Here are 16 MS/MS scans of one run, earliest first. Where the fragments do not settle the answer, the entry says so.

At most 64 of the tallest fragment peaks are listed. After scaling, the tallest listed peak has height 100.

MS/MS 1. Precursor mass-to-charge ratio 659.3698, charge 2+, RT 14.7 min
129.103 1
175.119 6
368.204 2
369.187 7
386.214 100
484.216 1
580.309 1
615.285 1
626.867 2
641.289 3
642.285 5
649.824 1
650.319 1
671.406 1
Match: M[+15.9949]QELKPIKEGK picked at isotope +1
Match probability: 60%
Explained peaks: 129.103 (y1-H2O+) | 626.867 (precursor-CH4SO++) | 671.406 (y6+)

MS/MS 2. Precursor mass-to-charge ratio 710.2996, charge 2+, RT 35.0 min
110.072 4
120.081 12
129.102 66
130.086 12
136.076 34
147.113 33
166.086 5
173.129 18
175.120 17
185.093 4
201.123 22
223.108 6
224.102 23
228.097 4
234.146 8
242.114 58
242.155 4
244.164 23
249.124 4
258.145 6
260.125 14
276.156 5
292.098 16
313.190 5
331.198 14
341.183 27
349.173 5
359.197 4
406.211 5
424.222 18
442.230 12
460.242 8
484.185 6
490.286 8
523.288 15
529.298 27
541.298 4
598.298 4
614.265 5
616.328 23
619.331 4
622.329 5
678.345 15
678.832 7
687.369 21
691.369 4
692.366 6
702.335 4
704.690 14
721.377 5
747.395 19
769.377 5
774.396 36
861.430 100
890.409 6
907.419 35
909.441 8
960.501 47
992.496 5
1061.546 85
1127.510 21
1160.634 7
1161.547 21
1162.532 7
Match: SGM[+15.9949]GYC[+57.0215]GAETIEK picked at isotope +1
Match probability: 99%
Molecular formula: C57H91N15O23S2
Explained peaks: 129.102 (y1-H2O+) | 130.086 (y1-NH3+) | 136.076 (Y immonium) | 147.113 (y1+) | 228.097 (b3-CH4SO+) | 258.145 (y2-H2O+) | 276.156 (y2+) | 292.098 (b3+) | 490.286 (y4+) | 619.331 (y5+) | 747.395 (y7+) | 890.409 (y8-NH3+) | 907.419 (y8+) | 1127.510 (y10+)

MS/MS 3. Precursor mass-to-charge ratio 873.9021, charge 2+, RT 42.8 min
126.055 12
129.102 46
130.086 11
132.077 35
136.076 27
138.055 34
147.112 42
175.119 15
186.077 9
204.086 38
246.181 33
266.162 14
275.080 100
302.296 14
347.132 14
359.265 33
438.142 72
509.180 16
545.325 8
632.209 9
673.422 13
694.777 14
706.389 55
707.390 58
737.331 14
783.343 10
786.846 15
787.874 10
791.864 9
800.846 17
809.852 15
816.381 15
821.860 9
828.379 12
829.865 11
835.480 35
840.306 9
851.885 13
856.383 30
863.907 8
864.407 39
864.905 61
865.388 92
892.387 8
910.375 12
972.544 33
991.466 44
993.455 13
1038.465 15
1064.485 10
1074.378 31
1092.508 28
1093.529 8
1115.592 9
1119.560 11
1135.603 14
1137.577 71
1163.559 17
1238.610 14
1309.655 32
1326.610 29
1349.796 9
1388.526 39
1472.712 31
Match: NC[+57.0215]YATPTEDKADLVK plus a sodium ion in place of a proton (+21.982 Da), site not determined
Match probability: 90%
Organism: Homo sapiens
Explained peaks: 129.102 (y1-H2O+) | 130.086 (y1-NH3+) | 136.076 (Y immonium) | 147.112 (y1+) | 246.181 (y2+) | 275.080 (b2+) | 359.265 (y3+) | 438.142 (b3+) | 509.180 (b4+) | 545.325 (y5+) | 673.422 (y6+) | 694.777 (b12++) | 800.846 (b14++) | 864.905 (precursor-H2O++) | 865.388 (precursor-NH3++) | 1074.378 (b9+) | 1119.560 (y10-H2O+) | 1137.577 (y10+) | 1238.610 (y11+) | 1309.655 (y12+) | 1388.526 (b12+) | 1472.712 (y13+)

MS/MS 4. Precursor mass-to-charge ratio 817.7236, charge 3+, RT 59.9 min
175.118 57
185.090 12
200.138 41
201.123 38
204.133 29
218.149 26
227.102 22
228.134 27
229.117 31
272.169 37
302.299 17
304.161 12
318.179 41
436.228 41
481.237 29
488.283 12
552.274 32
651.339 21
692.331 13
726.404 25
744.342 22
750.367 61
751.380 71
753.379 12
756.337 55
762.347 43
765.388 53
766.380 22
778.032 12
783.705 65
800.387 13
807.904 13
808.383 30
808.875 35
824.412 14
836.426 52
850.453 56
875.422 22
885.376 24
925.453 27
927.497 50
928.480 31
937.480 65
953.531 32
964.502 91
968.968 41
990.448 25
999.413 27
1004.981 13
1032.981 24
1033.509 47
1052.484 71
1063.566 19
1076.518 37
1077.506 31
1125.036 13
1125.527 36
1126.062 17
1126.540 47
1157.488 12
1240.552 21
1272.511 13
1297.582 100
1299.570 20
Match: NIAHPAFVNVNDGTNEGM[+15.9949]AYNGK picked at isotope +2
Match probability: 85%
Molecular formula: C104H157N31O36S
Explained peaks: 200.138 (a2+) | 204.133 (y2+) | 228.134 (b2+) | 318.179 (y3+) | 436.228 (b4+) | 481.237 (y4+) | 552.274 (y5+) | 692.331 (y7-CH4SO+) | 751.380 (b7+) | 756.337 (y7+) | 850.453 (b8+) | 885.376 (y8+) | 964.502 (b9+) | 999.413 (y9+) | 1063.566 (b10+) | 1157.488 (y11+) | 1272.511 (y12+)

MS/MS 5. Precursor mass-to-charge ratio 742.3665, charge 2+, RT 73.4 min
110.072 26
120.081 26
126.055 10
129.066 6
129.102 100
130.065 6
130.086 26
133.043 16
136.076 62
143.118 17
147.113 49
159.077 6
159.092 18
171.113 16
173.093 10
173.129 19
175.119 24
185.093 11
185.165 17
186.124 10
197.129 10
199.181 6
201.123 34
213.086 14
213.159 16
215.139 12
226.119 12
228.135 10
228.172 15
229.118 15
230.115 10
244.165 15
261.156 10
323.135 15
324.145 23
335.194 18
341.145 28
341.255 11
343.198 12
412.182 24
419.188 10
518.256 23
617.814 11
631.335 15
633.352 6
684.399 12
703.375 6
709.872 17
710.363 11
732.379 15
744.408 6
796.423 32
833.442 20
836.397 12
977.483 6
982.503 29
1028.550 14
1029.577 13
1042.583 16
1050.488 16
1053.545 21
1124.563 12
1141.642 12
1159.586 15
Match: ETQAAWYQAVTSK picked at isotope +1
Match probability: 99%
Molecular formula: C66H99N17O22
Explained peaks: 129.102 (y1-H2O+) | 130.086 (y1-NH3+) | 136.076 (Y immonium) | 147.113 (y1+) | 159.092 (W immonium) | 213.086 (b2-H2O+) | 335.194 (y3+) | 341.145 (b3-H2O+) | 412.182 (b4-H2O+) | 617.814 (y11-H2O++) | 633.352 (y6+) | 796.423 (y7+) | 982.503 (y8+) | 1053.545 (y9+) | 1124.563 (y10+)

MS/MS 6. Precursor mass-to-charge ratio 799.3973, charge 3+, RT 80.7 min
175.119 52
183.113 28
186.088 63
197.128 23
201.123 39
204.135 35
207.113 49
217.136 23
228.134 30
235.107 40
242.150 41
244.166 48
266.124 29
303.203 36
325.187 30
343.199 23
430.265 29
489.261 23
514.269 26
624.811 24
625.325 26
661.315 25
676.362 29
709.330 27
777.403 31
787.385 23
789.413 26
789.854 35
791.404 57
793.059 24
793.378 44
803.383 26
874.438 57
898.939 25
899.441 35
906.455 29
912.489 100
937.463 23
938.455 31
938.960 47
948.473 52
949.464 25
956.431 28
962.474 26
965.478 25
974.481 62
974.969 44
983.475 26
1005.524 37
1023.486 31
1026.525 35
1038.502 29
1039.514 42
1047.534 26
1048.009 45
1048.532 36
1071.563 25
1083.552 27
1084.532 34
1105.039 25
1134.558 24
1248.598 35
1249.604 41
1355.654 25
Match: HQGVNQEYPSHLVDFVDVSPK picked at isotope +1
Match probability: 60%
Explained peaks: 244.166 (y2+) | 266.124 (b2+) | 430.265 (y4+) | 793.059 (precursor-H2O+++) | 793.378 (precursor-NH3+++) | 906.455 (y8+) | 956.431 (b8+) | 1005.524 (y9+)

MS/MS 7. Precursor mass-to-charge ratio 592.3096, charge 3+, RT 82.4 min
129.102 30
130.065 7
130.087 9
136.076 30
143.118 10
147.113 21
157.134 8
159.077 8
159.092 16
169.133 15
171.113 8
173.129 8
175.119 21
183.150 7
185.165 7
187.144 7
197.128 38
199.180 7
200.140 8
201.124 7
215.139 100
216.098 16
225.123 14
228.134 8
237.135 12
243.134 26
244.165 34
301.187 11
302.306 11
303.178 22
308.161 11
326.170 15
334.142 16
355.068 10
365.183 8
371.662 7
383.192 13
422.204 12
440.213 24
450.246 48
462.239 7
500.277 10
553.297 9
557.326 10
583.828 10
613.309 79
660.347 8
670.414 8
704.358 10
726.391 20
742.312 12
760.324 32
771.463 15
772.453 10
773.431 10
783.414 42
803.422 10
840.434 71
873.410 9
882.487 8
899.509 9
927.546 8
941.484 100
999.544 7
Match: HVYDSTGIQ[+0.9840]TLEALPK picked at isotope +2
Match probability: 55%
Lower-ranked matches: HVYDSTGIQTLEALPK picked at isotope +3 35%
Explained peaks, assuming the first: 129.102 (y1-H2O+) | 130.087 (y1-NH3+) | 136.076 (Y immonium) | 147.113 (y1+) | 237.135 (b2+) | 244.165 (y2+) | 371.662 (b7-H2O++) | 557.326 (y5+) | 670.414 (y6+) | 742.312 (b7-H2O+) | 760.324 (b7+) | 771.463 (y7+) | 873.410 (b8+) | 882.487 (y8-H2O+)

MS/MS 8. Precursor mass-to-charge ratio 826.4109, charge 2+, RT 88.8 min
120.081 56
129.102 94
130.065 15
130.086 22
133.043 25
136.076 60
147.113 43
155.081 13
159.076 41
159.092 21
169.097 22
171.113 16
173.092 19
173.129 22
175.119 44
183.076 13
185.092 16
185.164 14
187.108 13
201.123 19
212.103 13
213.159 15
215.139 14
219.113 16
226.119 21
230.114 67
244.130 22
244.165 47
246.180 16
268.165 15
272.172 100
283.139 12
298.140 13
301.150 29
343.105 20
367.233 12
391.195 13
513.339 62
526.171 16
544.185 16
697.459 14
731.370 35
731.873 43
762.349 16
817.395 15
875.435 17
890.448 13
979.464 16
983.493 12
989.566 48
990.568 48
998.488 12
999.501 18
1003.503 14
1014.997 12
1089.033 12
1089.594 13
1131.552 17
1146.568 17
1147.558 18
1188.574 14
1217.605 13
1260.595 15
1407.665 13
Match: DKFEQQIEELTDR picked at isotope +1
Match probability: 90%
Molecular formula: C70H111N19O27
Explained peaks: 120.081 (F immonium) | 175.119 (y1+) | 226.119 (b2-H2O+) | 244.130 (b2+) | 391.195 (b3+) | 762.349 (y6+) | 817.395 (precursor-NH3++) | 875.435 (y7+) | 1003.503 (y8+) | 1131.552 (y9+) | 1260.595 (b10+) | 1407.665 (y11+)

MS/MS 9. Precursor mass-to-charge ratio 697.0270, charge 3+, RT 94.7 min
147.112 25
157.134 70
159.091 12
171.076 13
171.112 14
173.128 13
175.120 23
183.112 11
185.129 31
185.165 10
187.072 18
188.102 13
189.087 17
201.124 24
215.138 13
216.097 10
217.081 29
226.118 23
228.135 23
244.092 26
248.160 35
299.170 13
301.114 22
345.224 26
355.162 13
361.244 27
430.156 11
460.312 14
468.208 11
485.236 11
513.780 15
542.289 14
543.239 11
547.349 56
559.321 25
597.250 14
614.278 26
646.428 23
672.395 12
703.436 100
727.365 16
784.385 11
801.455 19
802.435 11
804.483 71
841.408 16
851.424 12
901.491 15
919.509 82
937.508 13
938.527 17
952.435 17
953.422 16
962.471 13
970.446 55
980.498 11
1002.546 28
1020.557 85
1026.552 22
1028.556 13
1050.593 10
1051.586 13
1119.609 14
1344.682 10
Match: none found

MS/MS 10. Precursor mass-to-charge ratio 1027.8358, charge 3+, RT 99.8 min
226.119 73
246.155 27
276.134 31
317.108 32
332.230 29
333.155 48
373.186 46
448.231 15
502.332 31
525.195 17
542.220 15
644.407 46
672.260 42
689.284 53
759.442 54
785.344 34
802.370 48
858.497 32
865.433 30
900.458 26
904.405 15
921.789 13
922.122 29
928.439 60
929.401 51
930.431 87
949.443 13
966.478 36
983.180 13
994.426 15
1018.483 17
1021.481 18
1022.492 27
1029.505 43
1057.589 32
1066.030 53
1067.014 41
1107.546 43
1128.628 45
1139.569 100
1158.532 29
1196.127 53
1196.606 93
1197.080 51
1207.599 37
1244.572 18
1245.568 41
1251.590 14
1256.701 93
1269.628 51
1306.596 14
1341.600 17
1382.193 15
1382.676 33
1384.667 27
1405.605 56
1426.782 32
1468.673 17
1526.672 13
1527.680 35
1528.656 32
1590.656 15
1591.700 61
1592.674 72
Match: SDNPQFIFAQNDEM[+15.9949]GLGAAQAVDAAGLKGK picked at isotope +2
Match probability: 99%
Molecular formula: C132H207N37O46S
Explained peaks: 226.119 (PQ internal) | 276.134 (QF internal) | 317.108 (b3+) | 332.230 (y3+) | 373.186 (PQF internal) | 502.332 (y5+) | 525.195 (b5-NH3+) | 542.220 (b5+) | 644.407 (y7+) | 672.260 (b6-NH3+) | 689.284 (b6+) | 759.442 (y8+) | 785.344 (b7-NH3+) | 802.370 (b7+) | 858.497 (y9+) | 900.458 (y19-H2O++) | 921.789 (y27+++) | 922.122 (y27+++ M+1) | 949.443 (b8+) | 966.478 (y20++) | 1021.481 (precursor-NH3+++) | 1057.589 (y11+) | 1066.030 (y22++) | 1128.628 (y12+) | 1139.569 (y23++) | 1244.572 (b11-H2O+) | 1245.568 (b11-NH3+) | 1256.701 (y14+) | 1269.628 (y25++) | 1382.193 (y27++) | 1426.782 (y16+)

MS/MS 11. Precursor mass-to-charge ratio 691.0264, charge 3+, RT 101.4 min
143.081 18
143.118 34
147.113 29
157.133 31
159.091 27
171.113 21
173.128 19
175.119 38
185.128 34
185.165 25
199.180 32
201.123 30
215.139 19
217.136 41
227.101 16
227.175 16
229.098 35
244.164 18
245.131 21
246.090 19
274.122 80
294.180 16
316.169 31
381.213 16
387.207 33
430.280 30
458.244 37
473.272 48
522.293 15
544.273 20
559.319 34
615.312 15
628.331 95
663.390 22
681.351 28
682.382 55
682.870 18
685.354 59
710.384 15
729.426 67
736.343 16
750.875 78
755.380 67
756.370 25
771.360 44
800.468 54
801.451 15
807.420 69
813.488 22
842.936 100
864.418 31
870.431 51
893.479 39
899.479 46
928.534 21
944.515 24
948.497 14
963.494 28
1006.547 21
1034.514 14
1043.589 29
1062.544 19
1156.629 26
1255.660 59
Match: RQELDEVYSGDIAAAVGFK picked at isotope +3
Match probability: 60%
Explained peaks: 147.113 (y1+) | 294.180 (y2+) | 663.390 (y7+) | 771.360 (b6+) | 870.431 (b7+) | 1034.514 (precursor++)

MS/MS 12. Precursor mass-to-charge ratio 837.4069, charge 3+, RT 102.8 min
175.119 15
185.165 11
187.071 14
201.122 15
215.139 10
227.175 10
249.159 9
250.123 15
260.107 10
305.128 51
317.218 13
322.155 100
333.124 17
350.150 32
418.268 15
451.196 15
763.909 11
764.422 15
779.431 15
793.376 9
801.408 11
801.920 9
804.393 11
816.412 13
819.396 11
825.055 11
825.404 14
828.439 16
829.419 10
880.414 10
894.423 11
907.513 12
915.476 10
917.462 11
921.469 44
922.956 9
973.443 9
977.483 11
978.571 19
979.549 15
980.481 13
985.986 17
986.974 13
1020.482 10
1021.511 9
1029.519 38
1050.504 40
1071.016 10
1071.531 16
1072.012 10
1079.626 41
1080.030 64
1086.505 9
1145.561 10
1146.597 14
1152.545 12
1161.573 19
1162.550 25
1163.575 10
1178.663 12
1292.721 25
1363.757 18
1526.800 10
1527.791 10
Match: WYTSEGEEYANVTAKDFVTGLK picked at isotope +2
Match probability: 99%
Molecular formula: C114H166N26O38
Explained peaks: 187.071 (EG internal) | 201.122 (y4-NH3++) | 317.218 (y3+) | 322.155 (a2+) | 350.150 (b2+) | 418.268 (y4+) | 451.196 (b3+) | 763.909 (y14++) | 779.431 (y7+) | 828.439 (y15++) | 907.513 (y8+) | 921.469 (y17++) | 977.483 (y18-NH3++) | 978.571 (y9+) | 985.986 (y18++) | 1020.482 (y19-H2O++) | 1029.519 (y19++) | 1071.016 (y20-H2O++) | 1071.531 (y20-NH3++) | 1079.626 (y10+) | 1080.030 (y20++) | 1152.545 (y21-H2O++) | 1161.573 (y21++) | 1178.663 (y11+) | 1292.721 (y12+) | 1363.757 (y13+) | 1526.800 (y14+) | 1527.791 (y14+ M+1)

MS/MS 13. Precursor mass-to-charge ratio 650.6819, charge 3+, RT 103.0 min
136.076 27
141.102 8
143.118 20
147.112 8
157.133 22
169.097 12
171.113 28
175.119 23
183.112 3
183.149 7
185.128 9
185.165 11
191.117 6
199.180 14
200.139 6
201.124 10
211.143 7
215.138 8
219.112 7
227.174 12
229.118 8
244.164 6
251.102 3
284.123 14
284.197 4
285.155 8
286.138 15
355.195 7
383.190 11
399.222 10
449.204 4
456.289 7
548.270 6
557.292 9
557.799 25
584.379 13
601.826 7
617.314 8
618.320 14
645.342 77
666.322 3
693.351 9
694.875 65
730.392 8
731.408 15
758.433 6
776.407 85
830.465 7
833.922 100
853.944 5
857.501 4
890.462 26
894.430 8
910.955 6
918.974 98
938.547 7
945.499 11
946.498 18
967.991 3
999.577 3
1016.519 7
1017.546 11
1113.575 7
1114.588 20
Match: IGLDYVSC[+57.0215]SPFRVPIAR
Match probability: 90%
Molecular formula: C88H140N24O24S
Explained peaks: 136.076 (Y immonium) | 143.118 (a2+) | 157.133 (IA-CO internal) | 171.113 (b2+) | 175.119 (y1+) | 183.149 (PI-CO internal) | 185.128 (IA internal) | 201.124 (LD-CO internal) | 211.143 (PI internal) | 229.118 (LD internal) | 284.197 (b3+) | 286.138 (GLD internal) | 399.222 (b4+) | 449.204 (GLDY internal) | 456.289 (y4+) | 601.826 (y10++) | 645.342 (y11++) | 694.875 (y12++) | 776.407 (y13++) | 833.922 (y14++) | 890.462 (y15++) | 918.974 (y16++) | 938.547 (y8-NH3+)

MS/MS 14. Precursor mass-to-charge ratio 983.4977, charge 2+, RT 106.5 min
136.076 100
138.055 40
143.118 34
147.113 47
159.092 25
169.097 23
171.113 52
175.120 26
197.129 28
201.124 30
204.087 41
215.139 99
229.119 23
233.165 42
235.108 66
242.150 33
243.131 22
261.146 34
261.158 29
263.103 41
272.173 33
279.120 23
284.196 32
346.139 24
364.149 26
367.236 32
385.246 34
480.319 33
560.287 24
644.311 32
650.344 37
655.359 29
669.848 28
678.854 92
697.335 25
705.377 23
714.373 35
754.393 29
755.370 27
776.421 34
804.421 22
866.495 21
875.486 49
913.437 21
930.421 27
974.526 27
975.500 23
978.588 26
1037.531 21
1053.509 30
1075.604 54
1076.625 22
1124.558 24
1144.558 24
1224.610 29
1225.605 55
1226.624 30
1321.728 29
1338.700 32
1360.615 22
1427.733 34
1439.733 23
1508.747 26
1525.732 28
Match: AVLTIDEKGTEAAGAMFLE
Match probability: 90%
Molecular formula: C86H140N20O30S | Organism: Homo sapiens
Explained peaks: 143.118 (a2+) | 171.113 (b2+) | 243.131 (y2-H2O+) | 261.146 (y2+) | 284.196 (b3+) | 367.236 (b4-H2O+) | 385.246 (b4+) | 480.319 (b5-H2O+) | 650.344 (b13++) | 669.848 (b14-H2O++) | 678.854 (b14++) | 705.377 (b15-H2O++) | 714.373 (b15++) | 1224.610 (y12+) | 1338.700 (b14-H2O+) | 1427.733 (b15+)

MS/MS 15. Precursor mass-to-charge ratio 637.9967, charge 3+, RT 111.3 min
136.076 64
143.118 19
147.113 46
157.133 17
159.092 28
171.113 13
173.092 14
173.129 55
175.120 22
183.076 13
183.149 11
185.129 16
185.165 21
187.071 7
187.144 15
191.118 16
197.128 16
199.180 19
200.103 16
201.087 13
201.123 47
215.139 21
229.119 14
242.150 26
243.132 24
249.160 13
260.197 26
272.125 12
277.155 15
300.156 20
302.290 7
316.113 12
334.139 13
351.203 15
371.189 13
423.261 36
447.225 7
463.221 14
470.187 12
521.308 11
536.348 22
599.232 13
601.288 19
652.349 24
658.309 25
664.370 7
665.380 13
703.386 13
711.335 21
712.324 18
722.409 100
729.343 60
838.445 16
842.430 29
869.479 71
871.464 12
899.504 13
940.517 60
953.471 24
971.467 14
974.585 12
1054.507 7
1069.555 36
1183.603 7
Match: LQEATDALEAFGEIYLK picked at isotope +1
Match probability: 99%
Molecular formula: C87H135N19O29
Explained peaks: 136.076 (Y immonium) | 147.113 (y1+) | 157.133 (AL-CO internal) | 173.092 (AT internal) | 183.076 (EA-H2O internal) | 185.129 (AL internal) | 187.071 (DA internal) | 201.087 (EA internal) | 215.139 (LE-CO internal) | 242.150 (b2+) | 243.132 (LE internal) | 249.160 (IY-CO internal) | 260.197 (y2+) | 277.155 (IY internal) | 300.156 (DAL internal) | 334.139 (FGE internal) | 371.189 (b3+) | 423.261 (y3+) | 447.225 (FGEI internal) | 463.221 (GEIY internal) | 536.348 (y4+) | 658.309 (b6+) | 665.380 (y5+) | 711.335 (b7-H2O+) | 712.324 (b7-NH3+) | 722.409 (y6+) | 729.343 (b7+) | 842.430 (b8+) | 869.479 (y7+) | 940.517 (y8+) | 953.471 (b9-H2O+) | 971.467 (b9+) | 1069.555 (y9+)

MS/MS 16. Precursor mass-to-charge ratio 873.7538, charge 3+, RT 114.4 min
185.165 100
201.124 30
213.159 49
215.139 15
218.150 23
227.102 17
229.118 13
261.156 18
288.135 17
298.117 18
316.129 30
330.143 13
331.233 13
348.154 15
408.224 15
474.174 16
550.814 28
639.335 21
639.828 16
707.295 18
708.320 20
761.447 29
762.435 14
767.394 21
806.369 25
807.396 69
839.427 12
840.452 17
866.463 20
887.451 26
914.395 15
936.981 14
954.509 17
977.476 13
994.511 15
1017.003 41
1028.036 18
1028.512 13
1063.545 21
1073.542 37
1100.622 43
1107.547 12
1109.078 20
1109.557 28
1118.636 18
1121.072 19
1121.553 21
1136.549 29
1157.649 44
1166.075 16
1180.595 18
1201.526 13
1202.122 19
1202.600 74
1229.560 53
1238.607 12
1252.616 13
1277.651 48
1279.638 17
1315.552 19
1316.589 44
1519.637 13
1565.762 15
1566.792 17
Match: unidentified

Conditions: Protease used: trypsin.